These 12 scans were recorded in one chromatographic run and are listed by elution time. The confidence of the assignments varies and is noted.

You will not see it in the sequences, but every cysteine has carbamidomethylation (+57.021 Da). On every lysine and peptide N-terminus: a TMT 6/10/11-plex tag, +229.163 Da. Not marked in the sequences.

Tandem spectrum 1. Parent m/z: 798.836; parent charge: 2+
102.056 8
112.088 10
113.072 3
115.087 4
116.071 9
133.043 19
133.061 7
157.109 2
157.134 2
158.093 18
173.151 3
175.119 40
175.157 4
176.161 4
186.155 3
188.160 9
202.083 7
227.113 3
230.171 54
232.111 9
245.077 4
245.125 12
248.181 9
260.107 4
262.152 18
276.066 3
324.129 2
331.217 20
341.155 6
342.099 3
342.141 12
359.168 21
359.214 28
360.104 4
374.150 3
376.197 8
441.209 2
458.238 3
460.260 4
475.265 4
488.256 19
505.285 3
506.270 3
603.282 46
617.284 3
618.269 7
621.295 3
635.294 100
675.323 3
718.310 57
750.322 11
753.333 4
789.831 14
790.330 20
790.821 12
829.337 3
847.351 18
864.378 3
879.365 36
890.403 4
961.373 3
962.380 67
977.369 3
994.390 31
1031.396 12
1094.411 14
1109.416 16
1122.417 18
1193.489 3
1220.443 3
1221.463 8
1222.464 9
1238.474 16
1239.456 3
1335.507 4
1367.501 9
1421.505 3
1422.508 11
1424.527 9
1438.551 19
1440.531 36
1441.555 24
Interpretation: EEDDEDCVNSR
Confidence: 99%
Formula: C58[13C]4H98N17[15N]O29S | Calculated mass: 1595.6572 Da | Share of listed intensity explained: 75% | Cleavages seen: 10 of 10 | Observed mass: 1595.657 Da | Order not fixed by the main ion series: none
Interpreted peaks: {"immonium E": 102.056, "immonium R-NH3": 112.088, "immonium C(cam)": 133.043, "y1-H2O": 157.109, "y1-NH3": 158.093, "y1": 175.119, "internal NS": 202.083, "intact tag": 230.171, "internal CV-CO": 232.111, "internal ED": 245.077, "y2-NH3": 245.125, "internal CV": 260.107, "y2": 262.152, "internal DC": 276.066, "a1": 331.217, "y3-NH3": 359.168, "b1": 359.214, "internal EDD": 360.104, "internal CVN": 374.150, "y3": 376.197, "y4-NH3": 458.238, "a2": 460.260, "y4": 475.265, "b2": 488.256, "b3": 603.282, "y5-H2O": 617.284, "y5-NH3": 618.269, "y5": 635.294, "b4": 718.310, "y6": 750.322, "precursor-H2O++": 789.831, "precursor-NH3++": 790.330, "b5-H2O": 829.337, "b5": 847.351, "y7": 879.365, "b6": 962.380, "y8-NH3": 977.369, "y8": 994.390, "a7": 1094.411, "y9": 1109.416, "b7": 1122.417, "y10-H2O": 1220.443, "y10": 1238.474}

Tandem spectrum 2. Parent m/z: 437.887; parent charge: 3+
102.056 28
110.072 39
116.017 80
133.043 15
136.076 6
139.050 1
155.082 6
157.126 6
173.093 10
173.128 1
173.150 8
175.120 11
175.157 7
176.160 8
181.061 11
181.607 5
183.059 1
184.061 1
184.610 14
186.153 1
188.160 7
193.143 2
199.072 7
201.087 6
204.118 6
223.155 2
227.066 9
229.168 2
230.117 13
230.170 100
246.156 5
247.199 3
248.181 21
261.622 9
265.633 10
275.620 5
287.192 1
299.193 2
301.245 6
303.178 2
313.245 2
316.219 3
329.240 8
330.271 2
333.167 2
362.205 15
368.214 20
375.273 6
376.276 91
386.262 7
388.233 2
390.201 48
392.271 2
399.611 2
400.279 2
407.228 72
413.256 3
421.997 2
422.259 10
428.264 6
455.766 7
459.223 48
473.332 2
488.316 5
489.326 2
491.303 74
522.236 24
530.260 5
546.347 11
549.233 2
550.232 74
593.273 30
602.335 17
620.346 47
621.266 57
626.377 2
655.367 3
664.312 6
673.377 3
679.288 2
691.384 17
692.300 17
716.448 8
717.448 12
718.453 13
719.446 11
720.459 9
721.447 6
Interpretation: CCAAEDK
Confidence: 99%
Formula: C47[13C]8H92N12[15N]2O18S2 | Calculated mass: 1310.6365 Da | Share of listed intensity explained: 51% | Cleavages seen: 6 of 6 | Observed mass: 1310.639 Da | Order not fixed by the main ion series: none
Interpreted peaks: {"immonium E": 102.056, "immonium C(cam)": 133.043, "intact tag": 230.170, "y2++": 246.156, "a1": 362.205, "y1": 376.276, "b1": 390.201, "y2": 491.303, "a2": 522.236, "b2": 550.232, "a3": 593.273, "y3-H2O": 602.335, "y3": 620.346, "b3": 621.266, "a4": 664.312, "y4-H2O": 673.377, "y4": 691.384, "b4": 692.300}

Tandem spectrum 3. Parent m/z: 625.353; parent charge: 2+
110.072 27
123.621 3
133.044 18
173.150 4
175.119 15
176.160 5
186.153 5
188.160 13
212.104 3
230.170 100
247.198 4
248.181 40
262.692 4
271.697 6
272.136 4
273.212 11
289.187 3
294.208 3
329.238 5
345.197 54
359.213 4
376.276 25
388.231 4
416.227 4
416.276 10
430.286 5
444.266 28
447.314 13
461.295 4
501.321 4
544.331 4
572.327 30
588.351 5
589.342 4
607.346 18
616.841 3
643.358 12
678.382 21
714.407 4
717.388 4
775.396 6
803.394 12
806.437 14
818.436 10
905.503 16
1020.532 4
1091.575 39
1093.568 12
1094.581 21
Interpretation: DVQACAK
Confidence: 99%
Formula: C47[13C]8H94N12[15N]2O16S | Calculated mass: 1248.6902 Da | Share of listed intensity explained: 58% | Cleavages seen: 6 of 6 | Observed mass: 1248.691 Da | Order not fixed by the main ion series: none
Interpreted peaks: {"immonium C(cam)": 133.044, "intact tag": 230.170, "b1": 345.197, "y1": 376.276, "a2": 416.276, "y2-NH3": 430.286, "b2": 444.266, "y2": 447.314, "a3": 544.331, "b3": 572.327, "y3": 607.346, "precursor-NH3++": 616.841, "b4": 643.358, "y4": 678.382, "a5": 775.396, "b5": 803.394, "y5": 806.437, "y6": 905.503}

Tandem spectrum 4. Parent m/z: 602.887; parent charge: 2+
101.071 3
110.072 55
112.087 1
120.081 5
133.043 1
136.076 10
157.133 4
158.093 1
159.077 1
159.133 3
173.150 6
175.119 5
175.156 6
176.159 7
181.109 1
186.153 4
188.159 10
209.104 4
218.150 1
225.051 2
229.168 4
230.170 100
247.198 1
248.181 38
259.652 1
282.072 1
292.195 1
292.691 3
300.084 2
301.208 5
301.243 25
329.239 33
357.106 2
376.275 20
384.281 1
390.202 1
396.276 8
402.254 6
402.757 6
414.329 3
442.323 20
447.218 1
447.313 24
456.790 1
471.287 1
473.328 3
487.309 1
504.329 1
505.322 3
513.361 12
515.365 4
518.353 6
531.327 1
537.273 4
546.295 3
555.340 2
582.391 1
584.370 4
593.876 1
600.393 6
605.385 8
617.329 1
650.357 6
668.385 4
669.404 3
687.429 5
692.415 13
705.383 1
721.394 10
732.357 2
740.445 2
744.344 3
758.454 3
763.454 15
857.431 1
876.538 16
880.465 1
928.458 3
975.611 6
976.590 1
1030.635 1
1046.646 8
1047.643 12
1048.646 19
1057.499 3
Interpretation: VISSAAAK
Confidence: 55%
Runners-up: VISASAAK (40%)
Observed mass: 1203.759 Da
Interpreted peaks under the best match: {"intact tag": 230.170, "a1": 301.243, "b1": 329.239, "y1": 376.275, "a2": 414.329, "b2": 442.323, "y2": 447.313, "y3": 518.353, "precursor-H2O++": 593.876, "b5": 687.429, "b6-H2O": 740.445, "b6": 758.454, "y6": 763.454, "y7": 876.538}

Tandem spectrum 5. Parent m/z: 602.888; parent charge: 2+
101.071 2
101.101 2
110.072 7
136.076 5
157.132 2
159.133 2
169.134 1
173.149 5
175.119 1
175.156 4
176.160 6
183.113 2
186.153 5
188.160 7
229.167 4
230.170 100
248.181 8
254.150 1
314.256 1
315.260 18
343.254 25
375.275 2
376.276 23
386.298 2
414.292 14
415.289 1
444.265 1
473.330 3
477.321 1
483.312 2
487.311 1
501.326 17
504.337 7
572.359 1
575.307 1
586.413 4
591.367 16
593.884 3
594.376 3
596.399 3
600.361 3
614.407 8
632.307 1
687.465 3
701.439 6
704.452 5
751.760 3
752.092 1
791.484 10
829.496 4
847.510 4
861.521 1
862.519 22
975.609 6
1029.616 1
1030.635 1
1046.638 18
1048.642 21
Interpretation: IASLSQK
Confidence: 99%
Formula: C48[13C]8H99N11[15N]2O15 | Calculated mass: 1203.7593 Da | Share of listed intensity explained: 69% | Cleavages seen: 6 of 6 | Observed mass: 1203.761 Da | Order not fixed by the main ion series: none
Interpreted peaks: {"immonium Q": 101.071, "intact tag": 230.170, "a1": 315.260, "b1": 343.254, "y1": 376.276, "a2": 386.298, "b2": 414.292, "a3": 473.330, "b3-H2O": 483.312, "y2-NH3": 487.311, "b3": 501.326, "y2": 504.337, "a4": 586.413, "y3": 591.367, "precursor-H2O++": 593.884, "precursor-NH3++": 594.376, "b4-H2O": 596.399, "b4": 614.407, "b5": 701.439, "y4": 704.452, "y5": 791.484, "b6": 829.496, "y6": 862.519}

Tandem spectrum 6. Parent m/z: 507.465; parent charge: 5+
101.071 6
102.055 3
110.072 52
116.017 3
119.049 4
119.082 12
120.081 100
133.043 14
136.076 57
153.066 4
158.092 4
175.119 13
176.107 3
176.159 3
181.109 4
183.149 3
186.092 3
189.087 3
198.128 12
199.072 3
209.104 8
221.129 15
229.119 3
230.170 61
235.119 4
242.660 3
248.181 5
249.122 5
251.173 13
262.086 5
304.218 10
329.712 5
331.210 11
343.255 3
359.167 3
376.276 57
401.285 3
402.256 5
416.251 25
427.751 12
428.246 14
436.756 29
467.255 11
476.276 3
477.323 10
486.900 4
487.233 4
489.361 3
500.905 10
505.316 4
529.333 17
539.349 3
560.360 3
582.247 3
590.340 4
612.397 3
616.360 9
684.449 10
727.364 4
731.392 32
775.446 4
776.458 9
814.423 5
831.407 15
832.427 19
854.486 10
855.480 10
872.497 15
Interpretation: WLSDTFTCNVAHPPSNTK
Confidence: 99%
Formula: C107[13C]8H175N27[15N]2O33S | Calculated mass: 2532.2837 Da | Share of listed intensity explained: 67% | Cleavages seen: 11 of 17 | Observed mass: 2532.289 Da | Order not fixed by the main ion series: F6-T7, C8-N9, V10-H12, P14-N16
Interpreted peaks: {"immonium H": 110.072, "immonium F": 120.081, "immonium C(cam)": 133.043, "internal AH-CO": 181.109, "internal AH": 209.104, "internal TF-CO": 221.129, "intact tag": 230.170, "internal HP": 235.119, "internal TF": 249.122, "internal TC": 262.086, "y1": 376.276, "b1": 416.251, "y6-H2O++": 427.751, "y6-NH3++": 428.246, "y6++": 436.756, "y2": 477.323, "b2": 529.333, "y9++": 590.340, "b3": 616.360, "y11++": 727.364, "b4": 731.392, "y5": 775.446, "b5-H2O": 814.423, "b12++": 831.407, "b5": 832.427, "y6-H2O": 854.486, "y6-NH3": 855.480, "y6": 872.497}

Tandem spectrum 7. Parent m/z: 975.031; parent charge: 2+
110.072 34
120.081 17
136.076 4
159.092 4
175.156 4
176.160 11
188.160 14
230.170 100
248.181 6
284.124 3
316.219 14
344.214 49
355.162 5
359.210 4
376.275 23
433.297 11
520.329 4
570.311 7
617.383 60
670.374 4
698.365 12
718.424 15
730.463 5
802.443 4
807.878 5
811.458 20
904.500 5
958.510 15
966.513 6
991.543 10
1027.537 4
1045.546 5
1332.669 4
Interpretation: NPEGALFSWTPSGK
Confidence: 99%
Formula: C84[13C]8H139N19[15N]2O25 | Calculated mass: 1948.0460 Da | Share of listed intensity explained: 81% | Cleavages seen: 11 of 13 | Observed mass: 1948.047 Da | Order not fixed by the main ion series: P2-E3, G4-A5
Interpreted peaks: {"immonium F": 120.081, "immonium W": 159.092, "intact tag": 230.170, "internal PEG": 284.124, "a1": 316.219, "b1": 344.214, "internal PEGA": 355.162, "y1": 376.275, "y2": 433.297, "y3": 520.329, "b3": 570.311, "y4": 617.383, "a5": 670.374, "b5": 698.365, "y5": 718.424, "b6": 811.458, "y6": 904.500, "b7": 958.510, "precursor-NH3++": 966.513, "y7": 991.543, "b8-H2O": 1027.537, "b8": 1045.546, "b10": 1332.669}

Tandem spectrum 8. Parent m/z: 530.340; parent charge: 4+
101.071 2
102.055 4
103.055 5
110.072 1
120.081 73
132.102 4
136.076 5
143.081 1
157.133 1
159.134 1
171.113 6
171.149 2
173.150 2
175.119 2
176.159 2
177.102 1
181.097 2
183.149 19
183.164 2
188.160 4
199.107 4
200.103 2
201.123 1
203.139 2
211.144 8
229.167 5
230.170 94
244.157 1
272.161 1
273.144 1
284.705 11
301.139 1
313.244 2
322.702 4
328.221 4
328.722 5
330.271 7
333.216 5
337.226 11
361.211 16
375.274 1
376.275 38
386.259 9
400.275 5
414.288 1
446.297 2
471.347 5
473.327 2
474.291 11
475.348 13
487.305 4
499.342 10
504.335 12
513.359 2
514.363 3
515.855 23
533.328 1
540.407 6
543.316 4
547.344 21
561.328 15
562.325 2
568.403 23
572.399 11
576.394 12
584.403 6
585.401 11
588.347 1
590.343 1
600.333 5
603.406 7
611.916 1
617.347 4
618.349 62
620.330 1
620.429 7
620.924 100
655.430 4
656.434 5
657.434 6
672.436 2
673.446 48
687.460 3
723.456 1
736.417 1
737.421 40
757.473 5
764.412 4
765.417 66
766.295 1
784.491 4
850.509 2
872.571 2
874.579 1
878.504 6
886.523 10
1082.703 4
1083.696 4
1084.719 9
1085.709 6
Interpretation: MLSGFIPLKPTVK
Confidence: 99%
Formula: C92[13C]12H175N18[15N]3O22S | Calculated mass: 2117.3255 Da | Share of listed intensity explained: 74% | Cleavages seen: 12 of 12 | Observed mass: 2117.331 Da | Order not fixed by the main ion series: none
Interpreted peaks: {"immonium F": 120.081, "internal PT-CO": 171.113, "internal PT-H2O": 181.097, "internal IP-CO": 183.149, "internal PT": 199.107, "internal LS": 201.123, "internal IP": 211.144, "intact tag": 230.170, "y4-H2O++": 328.221, "a1": 333.216, "y4++": 337.226, "b1": 361.211, "y1": 376.275, "y7+++": 414.288, "a2": 446.297, "internal LK": 471.347, "b2": 474.291, "y2": 475.348, "y5++": 515.855, "a3": 533.328, "b3-H2O": 543.316, "b3": 561.328, "internal PLK": 568.403, "y6++": 572.399, "y3": 576.394, "b4-H2O": 600.333, "y7-H2O++": 611.916, "b4": 618.349, "y7++": 620.924, "y4-H2O": 655.430, "y4": 673.446, "b9++": 723.456, "a5": 737.421, "b5": 765.417, "a6": 850.509, "b6": 878.504}

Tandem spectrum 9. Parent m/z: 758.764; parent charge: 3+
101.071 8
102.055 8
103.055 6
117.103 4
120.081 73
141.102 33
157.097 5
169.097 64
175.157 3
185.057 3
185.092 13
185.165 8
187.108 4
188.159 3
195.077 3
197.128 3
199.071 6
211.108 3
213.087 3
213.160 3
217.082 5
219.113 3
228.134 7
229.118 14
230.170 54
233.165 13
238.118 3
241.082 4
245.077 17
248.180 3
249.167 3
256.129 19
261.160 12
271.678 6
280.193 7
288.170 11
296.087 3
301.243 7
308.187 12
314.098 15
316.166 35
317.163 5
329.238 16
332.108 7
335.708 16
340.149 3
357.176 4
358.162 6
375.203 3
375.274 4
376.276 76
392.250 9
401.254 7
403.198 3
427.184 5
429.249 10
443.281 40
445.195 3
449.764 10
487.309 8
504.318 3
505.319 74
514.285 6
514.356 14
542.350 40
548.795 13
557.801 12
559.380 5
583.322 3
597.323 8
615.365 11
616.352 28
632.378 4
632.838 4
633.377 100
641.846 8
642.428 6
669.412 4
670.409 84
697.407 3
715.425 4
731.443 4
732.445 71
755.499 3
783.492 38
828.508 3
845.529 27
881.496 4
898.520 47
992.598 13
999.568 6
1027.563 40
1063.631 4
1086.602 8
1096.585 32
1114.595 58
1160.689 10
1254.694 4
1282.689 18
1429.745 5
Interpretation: VNVQLDESPAFLVQEK
Confidence: 99%
Formula: C97[13C]8H170N22[15N]2O31 | Calculated mass: 2273.2673 Da | Share of listed intensity explained: 86% | Cleavages seen: 15 of 15 | Observed mass: 2273.270 Da | Order not fixed by the main ion series: none
Interpreted peaks: {"immonium Q": 101.071, "immonium E": 102.055, "immonium F": 120.081, "internal PA-CO": 141.102, "internal SP-CO": 157.097, "internal PA": 169.097, "internal SP": 185.092, "internal LV-CO": 185.165, "internal ES-H2O": 199.071, "internal LV": 213.160, "internal ES": 217.082, "internal AF": 219.113, "internal VQ": 228.134, "internal LD": 229.118, "intact tag": 230.170, "internal FL-CO": 233.165, "internal SPA-H2O": 238.118, "internal DE": 245.077, "internal SPA": 256.129, "internal FL": 261.160, "a1": 301.243, "y3-H2O++": 308.187, "internal DES-H2O": 314.098, "internal PAF": 316.166, "b1": 329.238, "internal DES": 332.108, "internal LDE-H2O": 340.149, "internal QLD": 357.176, "internal LDE": 358.162, "y1": 376.276, "internal SPAF": 403.198, "internal PAFL": 429.249, "b2": 443.281, "internal LDES": 445.195, "y2-H2O": 487.309, "y2": 505.319, "a3": 514.356, "b3": 542.350, "y3-H2O": 615.365, "y3-NH3": 616.352, "y3": 633.377, "b4": 670.409, "y4-NH3": 715.425, "y4": 732.445, "a5": 755.499, "b5": 783.492, "y5-NH3": 828.508, "y5": 845.529, "b6-NH3": 881.496, "b6": 898.520, "y6": 992.598, "a7": 999.568, "b7": 1027.563, "y7": 1063.631, "a8": 1086.602, "b8-H2O": 1096.585, "b8": 1114.595, "y8": 1160.689, "a10": 1254.694, "b10": 1282.689, "b11": 1429.745}

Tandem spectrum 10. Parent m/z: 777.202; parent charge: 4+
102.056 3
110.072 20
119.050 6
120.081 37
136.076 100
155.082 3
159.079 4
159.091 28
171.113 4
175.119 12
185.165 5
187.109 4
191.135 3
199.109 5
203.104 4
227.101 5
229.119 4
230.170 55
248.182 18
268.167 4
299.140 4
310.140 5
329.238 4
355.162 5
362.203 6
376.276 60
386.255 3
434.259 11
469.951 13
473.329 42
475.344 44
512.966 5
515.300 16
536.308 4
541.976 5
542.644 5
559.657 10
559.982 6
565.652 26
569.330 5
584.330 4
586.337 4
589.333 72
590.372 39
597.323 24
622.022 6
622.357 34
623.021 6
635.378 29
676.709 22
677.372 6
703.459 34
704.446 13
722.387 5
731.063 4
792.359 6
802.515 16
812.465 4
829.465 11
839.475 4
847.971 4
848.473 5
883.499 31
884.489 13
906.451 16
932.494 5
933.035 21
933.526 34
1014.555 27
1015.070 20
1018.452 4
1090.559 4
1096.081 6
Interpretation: VADAHLDKVESAAVYYLVLDVK
Confidence: 99%
Formula: C135[13C]12H236N29[15N]3O40 | Calculated mass: 3104.7730 Da | Share of listed intensity explained: 61% | Cleavages seen: 17 of 21 | Observed mass: 3104.779 Da | Order not fixed by the main ion series: A2-D3, L6-V9
Interpreted peaks: {"immonium E": 102.056, "immonium H": 110.072, "immonium Y": 136.076, "internal AV": 171.113, "internal LD": 229.119, "intact tag": 230.170, "b1": 329.238, "b5++": 362.203, "y1": 376.276, "b9+++": 469.951, "y2": 475.344, "b10+++": 512.966, "b3": 515.300, "b11+++": 541.976, "b12+++": 565.652, "b4": 586.337, "b13+++": 589.333, "y3": 590.372, "b14+++": 622.357, "b15+++": 676.709, "y4": 703.459, "b16+++": 731.063, "y5": 802.515, "b11++": 812.465, "b19+++": 839.475, "b12++": 847.971, "b12++ isotope": 848.473, "b13++": 883.499, "b14++": 933.035, "b15++": 1014.555, "b16++": 1096.081}

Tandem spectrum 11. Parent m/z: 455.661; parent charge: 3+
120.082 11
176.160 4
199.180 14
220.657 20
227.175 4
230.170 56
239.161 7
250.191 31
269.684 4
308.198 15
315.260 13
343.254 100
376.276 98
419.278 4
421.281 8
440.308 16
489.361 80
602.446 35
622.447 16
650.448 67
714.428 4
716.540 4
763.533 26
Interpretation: LPPLILLK
Confidence: 99%
Formula: C62[13C]8H123N11[15N]2O13 | Calculated mass: 1363.9572 Da | Share of listed intensity explained: 86% | Cleavages seen: 6 of 7 | Observed mass: 1363.961 Da | Order not fixed by the main ion series: P3-L4
Interpreted peaks: {"internal LI-CO": 199.180, "internal LI": 227.175, "intact tag": 230.170, "internal PPL": 308.198, "a1": 315.260, "b1": 343.254, "y1": 376.276, "internal PPLI": 421.281, "b2": 440.308, "y2": 489.361, "y3": 602.446, "a4": 622.447, "b4": 650.448, "b5": 763.533}

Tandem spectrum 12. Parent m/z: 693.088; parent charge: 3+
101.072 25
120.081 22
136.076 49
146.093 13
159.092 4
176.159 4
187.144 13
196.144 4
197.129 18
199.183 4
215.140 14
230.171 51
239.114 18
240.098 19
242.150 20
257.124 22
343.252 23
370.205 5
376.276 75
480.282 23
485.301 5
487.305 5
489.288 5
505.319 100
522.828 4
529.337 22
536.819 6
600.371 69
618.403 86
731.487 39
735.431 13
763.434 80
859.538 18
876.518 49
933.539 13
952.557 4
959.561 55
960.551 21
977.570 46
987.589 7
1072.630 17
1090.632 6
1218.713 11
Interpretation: LWAYLTIQQLLEK
Confidence: 99%
Formula: C94[13C]8H163N19[15N]2O24 | Calculated mass: 2076.2389 Da | Share of listed intensity explained: 83% | Cleavages seen: 11 of 12 | Observed mass: 2076.242 Da | Order not fixed by the main ion series: I7-Q8
Interpreted peaks: {"immonium Q": 101.072, "immonium Y": 136.076, "immonium W": 159.092, "internal LT-CO": 187.144, "internal LT-H2O": 197.129, "internal LT": 215.140, "intact tag": 230.171, "internal IQ": 242.150, "internal QQ": 257.124, "b1": 343.252, "y1": 376.276, "y6-H2O++": 485.301, "y2-H2O": 487.305, "y2": 505.319, "b2": 529.337, "b3": 600.371, "y3": 618.403, "y4": 731.487, "b4": 763.434, "y5": 859.538, "b5": 876.518, "b6-H2O": 959.561, "b6": 977.570, "b7-H2O": 1072.630, "b8": 1218.713}

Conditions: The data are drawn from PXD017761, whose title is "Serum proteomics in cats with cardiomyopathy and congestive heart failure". The biological material was derived from Felis catus. Proteolysis: trypsin. Acquisition was done on Q Exactive.